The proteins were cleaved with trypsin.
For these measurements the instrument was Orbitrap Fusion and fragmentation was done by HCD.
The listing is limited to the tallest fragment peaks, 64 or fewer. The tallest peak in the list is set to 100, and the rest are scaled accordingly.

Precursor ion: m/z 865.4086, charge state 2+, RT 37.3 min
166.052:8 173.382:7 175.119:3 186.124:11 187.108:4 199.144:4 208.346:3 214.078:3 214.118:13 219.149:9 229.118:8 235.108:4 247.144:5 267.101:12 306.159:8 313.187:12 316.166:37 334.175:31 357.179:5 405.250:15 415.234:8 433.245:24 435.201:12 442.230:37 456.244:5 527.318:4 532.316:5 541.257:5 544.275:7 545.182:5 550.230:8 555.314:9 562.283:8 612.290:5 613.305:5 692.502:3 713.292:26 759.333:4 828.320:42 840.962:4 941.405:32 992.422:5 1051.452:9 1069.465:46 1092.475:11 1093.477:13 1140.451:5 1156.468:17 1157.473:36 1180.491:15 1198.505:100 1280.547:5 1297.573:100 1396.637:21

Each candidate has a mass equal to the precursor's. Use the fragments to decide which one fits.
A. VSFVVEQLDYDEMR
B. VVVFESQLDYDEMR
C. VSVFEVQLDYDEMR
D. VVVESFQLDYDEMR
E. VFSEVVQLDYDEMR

VSFVVEQLDYDEMR, labeled A. How many b and y ions match? 15 for A, 9 for B, 12 for C, 9 for D and 12 for E.

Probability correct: 0.99
Peak annotations: 175.119 [y1] | 187.108 [b2] | 199.144 [int VV] | 219.149 [int FV-CO] | 229.118 [int VE] | 235.108 [int SF] | 247.144 [int FV] | 306.159 [y2] | 316.166 [b3-H2O] | 334.175 [b3] | 357.179 [int VEQ] | 405.250 [a4] | 415.234 [b4-H2O] | 433.245 [b4] | 435.201 [y3] | 456.244 [int VVEQ] | 532.316 [b5] | 550.230 [y4] | 713.292 [y5] | 828.320 [y6] | 941.405 [y7] | 1051.452 [y8-H2O] | 1069.465 [y8] | 1180.491 [y9-H2O] | 1198.505 [y9] | 1280.547 [y10-NH3] | 1297.573 [y10] | 1396.637 [y11]